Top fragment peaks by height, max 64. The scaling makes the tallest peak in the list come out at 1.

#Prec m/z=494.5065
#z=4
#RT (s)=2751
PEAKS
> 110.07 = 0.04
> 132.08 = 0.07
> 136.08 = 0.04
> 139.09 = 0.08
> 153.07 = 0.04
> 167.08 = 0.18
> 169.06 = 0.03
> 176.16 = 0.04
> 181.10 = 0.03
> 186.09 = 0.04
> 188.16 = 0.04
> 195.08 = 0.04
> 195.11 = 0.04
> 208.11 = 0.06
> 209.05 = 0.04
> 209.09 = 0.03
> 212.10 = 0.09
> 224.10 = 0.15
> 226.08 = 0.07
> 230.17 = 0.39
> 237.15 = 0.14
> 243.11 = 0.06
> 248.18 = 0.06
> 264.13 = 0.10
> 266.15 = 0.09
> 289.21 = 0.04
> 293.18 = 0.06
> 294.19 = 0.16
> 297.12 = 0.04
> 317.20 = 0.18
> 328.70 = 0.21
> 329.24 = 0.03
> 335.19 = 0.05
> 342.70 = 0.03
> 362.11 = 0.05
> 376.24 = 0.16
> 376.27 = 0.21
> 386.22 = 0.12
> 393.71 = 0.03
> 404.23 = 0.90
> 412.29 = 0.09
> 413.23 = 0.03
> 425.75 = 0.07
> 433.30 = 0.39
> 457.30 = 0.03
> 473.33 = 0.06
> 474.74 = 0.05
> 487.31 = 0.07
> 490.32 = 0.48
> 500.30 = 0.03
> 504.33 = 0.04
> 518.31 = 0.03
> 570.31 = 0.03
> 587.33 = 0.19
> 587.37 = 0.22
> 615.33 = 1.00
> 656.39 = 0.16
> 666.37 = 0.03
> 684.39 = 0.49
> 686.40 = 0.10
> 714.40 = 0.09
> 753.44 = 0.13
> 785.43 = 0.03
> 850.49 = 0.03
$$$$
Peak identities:
| m/z | ion |
|---|---|
| 376.27 | y1 +K[TMT6plex] |
| 433.30 | y2 +G |
| 490.32 | y3 +G |
| 587.37 | y4 +P |
| 294.19 | y4++ |
| 474.74 | y7++ +PPS[Phospho] |
| 317.20 | b1 +[TMT6plex]-S |
| 404.23 | b2 +S |
| 615.33 | b4 +PN |
| 714.40 | b5 +V |
| 785.43 | b6 +A |
| 237.15 | y3-NH3++ |
| 656.39 | y5-H3PO4 |
| 328.70 | y5-H3PO4++ |
| 753.44 | y6-H3PO4 |
| 850.49 | y7-H3PO4 |
| 425.75 | y7-H3PO4++ |
| 386.22 | b2-H2O |
| 289.21 | a1 |
| 376.24 | a2 |
| 587.33 | a4 |
| 686.40 | a5 |
| 186.09 | internal AN |
| 195.11 | internal PP |
| 212.10 | internal PN |
| 243.11 | internal NQ |
| 362.11 | internal PPS[Phospho] |
| 230.17 | intact tag |
Best candidate: [TMT6plex]-SSPNVANQPPS[Phospho]PGGK[TMT6plex]
Assignment confidence: confident
Modified residues: a TMT 6/10/11-plex tag on the N-terminus, phosphorylation on S11 and a TMT 6/10/11-plex tag on K15 | Chemical formula: C76[13C]8H138N21[15N]2O29P | Calculated mass: 1973.9978 Da | Share of listed intensity explained: 71% | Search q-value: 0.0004 | Protein match: Afadin (AFDN, P55196) | Residues: 1172-1186 | Neutral mass: 1973.997 Da | Order taken from the database: P3-N4, N7-Q8, P9-S11

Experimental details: The sample is from Homo sapiens. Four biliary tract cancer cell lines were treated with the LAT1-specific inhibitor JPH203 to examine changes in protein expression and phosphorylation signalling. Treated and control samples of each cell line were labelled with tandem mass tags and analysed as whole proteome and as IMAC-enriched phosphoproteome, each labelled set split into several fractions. The sample: strain: KKU-213; material: biliary tract cancer cells; extract: IMAC phosphopeptide enrichment. Proteins were proteolysed with trypsin. The instrument was Q Exactive.